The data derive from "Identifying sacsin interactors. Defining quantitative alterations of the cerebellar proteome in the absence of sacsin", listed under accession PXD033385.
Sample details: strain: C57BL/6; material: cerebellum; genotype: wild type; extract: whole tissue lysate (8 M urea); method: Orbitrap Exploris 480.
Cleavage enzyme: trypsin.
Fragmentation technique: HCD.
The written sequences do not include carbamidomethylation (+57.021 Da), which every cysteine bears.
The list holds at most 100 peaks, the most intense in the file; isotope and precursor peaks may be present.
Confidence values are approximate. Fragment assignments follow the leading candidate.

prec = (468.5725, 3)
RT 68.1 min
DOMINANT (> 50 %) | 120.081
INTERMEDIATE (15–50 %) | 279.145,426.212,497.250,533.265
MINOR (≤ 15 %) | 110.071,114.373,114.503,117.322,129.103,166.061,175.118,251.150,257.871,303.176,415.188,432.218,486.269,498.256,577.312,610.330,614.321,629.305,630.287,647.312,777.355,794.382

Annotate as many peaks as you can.
175.118  y1+ +R
303.176  y2+ +Q
432.218  y3+ +E
533.265  y4+ +T
647.312  y5+ +N
794.382  y6+ +F
166.061  b1+ +[Formyl]-H
279.145  b2+ +I
426.212  b3+ +F
497.250  b4+ +A
610.330  b5+ +L
415.188  y3-NH3+
629.305  y5-H2O+
630.287  y5-NH3+
777.355  y6-NH3+
251.150  a2+
110.071  immonium H
120.081  immonium F
498.256  b4+ isotope

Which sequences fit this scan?
[Formyl]-HIFALFNTEQR - 0.90

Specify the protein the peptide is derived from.
Dynamin-3 (DNM3, Q9UQ16, Homo sapiens), residues 590 to 600 (shared; other genes: 2).